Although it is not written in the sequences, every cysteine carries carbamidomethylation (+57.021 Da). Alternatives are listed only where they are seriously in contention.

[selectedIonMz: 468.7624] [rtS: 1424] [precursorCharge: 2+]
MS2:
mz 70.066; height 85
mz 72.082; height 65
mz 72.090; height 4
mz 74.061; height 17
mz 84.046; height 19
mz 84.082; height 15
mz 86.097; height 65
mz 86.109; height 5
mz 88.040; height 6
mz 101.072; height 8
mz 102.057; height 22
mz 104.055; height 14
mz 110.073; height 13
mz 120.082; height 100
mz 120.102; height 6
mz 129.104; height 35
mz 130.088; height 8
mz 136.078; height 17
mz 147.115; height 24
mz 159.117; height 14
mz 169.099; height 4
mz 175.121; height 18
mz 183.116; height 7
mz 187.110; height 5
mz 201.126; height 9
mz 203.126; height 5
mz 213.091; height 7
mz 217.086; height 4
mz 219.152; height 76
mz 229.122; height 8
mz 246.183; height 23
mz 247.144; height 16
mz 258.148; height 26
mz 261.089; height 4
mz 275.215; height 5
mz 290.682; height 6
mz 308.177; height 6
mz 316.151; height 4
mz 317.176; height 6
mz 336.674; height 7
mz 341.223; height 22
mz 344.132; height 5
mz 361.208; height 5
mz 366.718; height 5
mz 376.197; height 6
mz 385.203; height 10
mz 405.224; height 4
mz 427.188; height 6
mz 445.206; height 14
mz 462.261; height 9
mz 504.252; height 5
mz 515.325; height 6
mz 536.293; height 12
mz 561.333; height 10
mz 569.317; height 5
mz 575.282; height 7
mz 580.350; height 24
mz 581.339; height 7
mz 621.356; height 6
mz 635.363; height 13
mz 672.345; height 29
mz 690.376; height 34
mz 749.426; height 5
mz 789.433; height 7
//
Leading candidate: FVEVTDVK
Posterior probability: 99%
PTMs: none
Chemical formula: C43H69N9O14
Theoretical neutral mass: 935.4964 Da
Explained intensity: 50%
Organism: Homo sapiens
Peptide ends: one end was not made by the enzyme
Order not fixed by the main ion series: none
Identified fragments: immonium V = 72.082; immonium T = 74.061; immonium E-18 = 84.046; immonium K-17 = 84.082; immonium D = 88.040; immonium E = 102.057; immonium F = 120.082; y_1-18 = 129.104; y_1-17 = 130.088; y_1 = 147.115; a_2 = 219.152; y_2 = 246.183; b_2 = 247.144; y_3 = 361.208; b_3 = 376.197; y_4 = 462.261; y_5 = 561.333; y_6-18 = 672.345; y_6 = 690.376; y_7 = 789.433

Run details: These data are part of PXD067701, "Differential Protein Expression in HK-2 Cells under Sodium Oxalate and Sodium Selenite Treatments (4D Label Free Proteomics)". The sample was taken from Homo sapiens. The sample: strain: HK-2; material: cells; treatment: sodium oxalate. Proteins were subjected to digestion with trypsin. Peptides were fragmented with HCD and the spectra were recorded on Q Exactive.